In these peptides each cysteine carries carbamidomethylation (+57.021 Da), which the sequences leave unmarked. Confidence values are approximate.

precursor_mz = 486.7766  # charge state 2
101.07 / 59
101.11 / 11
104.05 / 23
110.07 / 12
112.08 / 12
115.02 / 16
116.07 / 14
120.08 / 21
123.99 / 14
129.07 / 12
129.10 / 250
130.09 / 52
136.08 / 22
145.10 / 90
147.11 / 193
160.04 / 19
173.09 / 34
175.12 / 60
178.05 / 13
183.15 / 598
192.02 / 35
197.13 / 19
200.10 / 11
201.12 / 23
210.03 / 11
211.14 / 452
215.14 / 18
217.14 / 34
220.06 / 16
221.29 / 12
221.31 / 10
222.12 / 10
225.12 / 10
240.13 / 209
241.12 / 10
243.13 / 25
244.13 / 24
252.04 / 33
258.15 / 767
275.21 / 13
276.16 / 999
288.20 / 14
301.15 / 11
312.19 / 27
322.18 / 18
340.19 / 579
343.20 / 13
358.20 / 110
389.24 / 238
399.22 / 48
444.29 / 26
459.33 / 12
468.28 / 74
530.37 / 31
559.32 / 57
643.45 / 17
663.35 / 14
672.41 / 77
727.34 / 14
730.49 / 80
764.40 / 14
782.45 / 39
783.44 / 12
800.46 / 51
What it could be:
- TAQLDK[Formyl]LR: 0.40
Measured neutral mass: 971.539 Da
Annotated peaks:
101.07: Q immonium
145.10: a2
173.09: b2
175.12: y1
288.20: y2
301.15: b3
444.29: y3
559.32: y4
672.41: y5
782.45: y6-H2O
783.44: y6-NH3
800.46: y6

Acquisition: The proteins underwent trypsin digestion. The instrument was Orbitrap Fusion. Where isotope peaks gave a fragment's charge, it was converted to its singly charged m/z.